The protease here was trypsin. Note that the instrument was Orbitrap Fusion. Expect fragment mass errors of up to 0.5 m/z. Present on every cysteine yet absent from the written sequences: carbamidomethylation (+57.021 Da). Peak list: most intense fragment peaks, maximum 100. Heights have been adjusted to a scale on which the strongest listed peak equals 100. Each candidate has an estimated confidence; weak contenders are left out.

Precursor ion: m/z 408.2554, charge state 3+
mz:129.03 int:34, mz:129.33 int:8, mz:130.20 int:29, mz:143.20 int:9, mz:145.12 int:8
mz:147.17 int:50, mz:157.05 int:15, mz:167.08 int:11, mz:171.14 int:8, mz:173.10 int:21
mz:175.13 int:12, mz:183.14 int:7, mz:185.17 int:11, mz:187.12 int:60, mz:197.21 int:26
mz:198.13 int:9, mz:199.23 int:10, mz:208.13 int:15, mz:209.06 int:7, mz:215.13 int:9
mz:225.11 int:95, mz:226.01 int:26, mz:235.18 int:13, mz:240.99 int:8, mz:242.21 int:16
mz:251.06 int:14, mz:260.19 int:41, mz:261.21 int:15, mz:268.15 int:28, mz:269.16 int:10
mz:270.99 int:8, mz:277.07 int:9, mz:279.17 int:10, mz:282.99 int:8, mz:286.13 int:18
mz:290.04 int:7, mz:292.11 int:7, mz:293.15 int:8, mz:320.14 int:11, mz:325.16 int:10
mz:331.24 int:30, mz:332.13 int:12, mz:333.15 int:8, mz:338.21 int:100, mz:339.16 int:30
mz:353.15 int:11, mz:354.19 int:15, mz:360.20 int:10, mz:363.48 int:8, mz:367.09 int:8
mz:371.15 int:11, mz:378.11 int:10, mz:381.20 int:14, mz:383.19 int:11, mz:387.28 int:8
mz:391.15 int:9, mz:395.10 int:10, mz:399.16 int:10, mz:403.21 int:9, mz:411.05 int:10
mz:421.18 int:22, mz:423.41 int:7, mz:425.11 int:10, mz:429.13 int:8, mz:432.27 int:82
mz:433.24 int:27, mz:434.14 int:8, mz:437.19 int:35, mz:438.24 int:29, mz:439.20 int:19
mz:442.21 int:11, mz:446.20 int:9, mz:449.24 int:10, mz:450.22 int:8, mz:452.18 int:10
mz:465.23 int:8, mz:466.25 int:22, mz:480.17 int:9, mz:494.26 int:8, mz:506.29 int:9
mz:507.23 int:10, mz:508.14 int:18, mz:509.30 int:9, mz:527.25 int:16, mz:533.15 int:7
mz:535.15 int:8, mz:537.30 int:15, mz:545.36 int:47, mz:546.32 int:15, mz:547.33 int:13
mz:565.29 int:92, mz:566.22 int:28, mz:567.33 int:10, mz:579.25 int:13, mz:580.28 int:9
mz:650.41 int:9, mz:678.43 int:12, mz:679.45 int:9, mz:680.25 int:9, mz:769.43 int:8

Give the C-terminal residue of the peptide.
The residue is lysine (K).

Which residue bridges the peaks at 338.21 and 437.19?
The residue mass of valine (V) is 99.07, which matches the gap of 98.98.

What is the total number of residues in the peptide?
The peptide has 12 residues.

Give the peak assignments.
147.17 (y(1) +K) | 260.19 (y(2) +L) | 331.24 (y(3) +A) | 432.27 (y(4) +T) | 545.36 (y(5) +L) | 225.11 (b(2) +SH) | 338.21 (b(3) +I) | 437.19 (b(4) +V) | 565.29 (b(6) +AG) | 678.43 (b(7) +L) | 129.03 (y(1)-H2O) | 242.21 (y(2)-H2O) | 320.14 (b(3)-H2O) | 387.28 (b(8)-H2O^2+) | 433.24 (y(4) iso1) | 546.32 (y(5) iso1) | 566.22 (b(6) iso1)

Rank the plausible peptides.
SHIVAGLLTALK (99%)